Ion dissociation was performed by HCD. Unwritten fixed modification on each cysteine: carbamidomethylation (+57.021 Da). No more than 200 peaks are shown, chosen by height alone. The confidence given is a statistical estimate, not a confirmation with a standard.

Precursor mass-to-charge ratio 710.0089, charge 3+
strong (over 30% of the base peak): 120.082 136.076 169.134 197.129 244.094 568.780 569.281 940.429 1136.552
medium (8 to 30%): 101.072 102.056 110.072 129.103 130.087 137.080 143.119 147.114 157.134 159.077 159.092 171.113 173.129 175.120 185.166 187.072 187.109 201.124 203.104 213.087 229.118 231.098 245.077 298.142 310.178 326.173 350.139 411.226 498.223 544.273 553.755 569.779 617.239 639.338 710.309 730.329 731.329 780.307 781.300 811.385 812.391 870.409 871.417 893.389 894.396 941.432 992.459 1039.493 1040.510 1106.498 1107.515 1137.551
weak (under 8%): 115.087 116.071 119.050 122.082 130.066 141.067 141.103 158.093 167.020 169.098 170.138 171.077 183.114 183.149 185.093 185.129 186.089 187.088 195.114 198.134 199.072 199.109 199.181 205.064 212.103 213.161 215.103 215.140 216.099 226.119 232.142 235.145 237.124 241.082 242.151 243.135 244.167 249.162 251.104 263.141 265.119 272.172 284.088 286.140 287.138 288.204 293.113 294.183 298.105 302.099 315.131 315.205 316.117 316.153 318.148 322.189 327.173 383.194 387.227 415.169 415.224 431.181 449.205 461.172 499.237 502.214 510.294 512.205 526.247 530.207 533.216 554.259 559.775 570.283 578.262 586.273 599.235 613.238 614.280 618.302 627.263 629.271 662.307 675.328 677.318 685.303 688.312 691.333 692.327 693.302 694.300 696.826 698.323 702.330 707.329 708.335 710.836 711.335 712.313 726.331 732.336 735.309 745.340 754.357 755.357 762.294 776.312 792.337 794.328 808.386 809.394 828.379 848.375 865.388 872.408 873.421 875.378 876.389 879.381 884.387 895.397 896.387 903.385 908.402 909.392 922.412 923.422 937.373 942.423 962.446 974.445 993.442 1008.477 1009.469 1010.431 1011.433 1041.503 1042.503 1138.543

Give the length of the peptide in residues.
19 residues long.

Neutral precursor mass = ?
Multiplying (m/z − 1.00728) by 3 gives a neutral mass of 2127.005 Da.

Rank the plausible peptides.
{"VSDIEGEYVPVEGDEVTYK": "secure"}

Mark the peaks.
immonium Y (136.076); y10(2+) (568.780); y8 (940.429); y10 (1136.552); y10(2+)+i (569.281); y10+i (1137.551); y7 (811.385); y8+i (941.432); y1-H2O (129.103); y1 (147.114); internal PVE (326.173); y3 (411.226); b8 (893.389); y1-NH3 (130.087); b7 (730.329); immonium E (102.056); y9 (1039.493); y7+i (812.391); y2 (310.178); y10(2+)+2i (569.779); b7+i (731.329); internal PVEGD (498.223); b8+i (894.396); y5 (639.338); b9 (992.459); internal GEY (350.139); internal SDI-H2O (298.142); immonium Y+i (137.080); b2 (187.109); y8-H2O (922.412); b2-H2O (169.098); internal SDI (316.153); y4 (510.294); y8-H2O+i (923.422); b8-H2O (875.378); b8-H2O+i (876.389); a7 (702.330); internal PVEGDE (627.263); b7-H2O (712.313); internal EGE-H2O (298.105); b8+2i (895.397); a4 (387.227); internal EGE (316.117); internal EGD (302.099); b9-H2O (974.445); y10-H2O(2+) (559.775); y10(2+)+3i (570.283); internal PVE+i (327.173); y12-NH3(2+) (691.333); internal EGD-H2O (284.088); b4 (415.224); y13-H2O(2+) (755.357); internal GEYV (449.205); internal VEG (286.140); b7+2i (732.336); y17-H2O(2+) (962.446); internal PVEG (383.194)

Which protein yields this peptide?
Cold shock domain-containing protein C2 (CSDC2, Q9Y534), residues 98 to 116.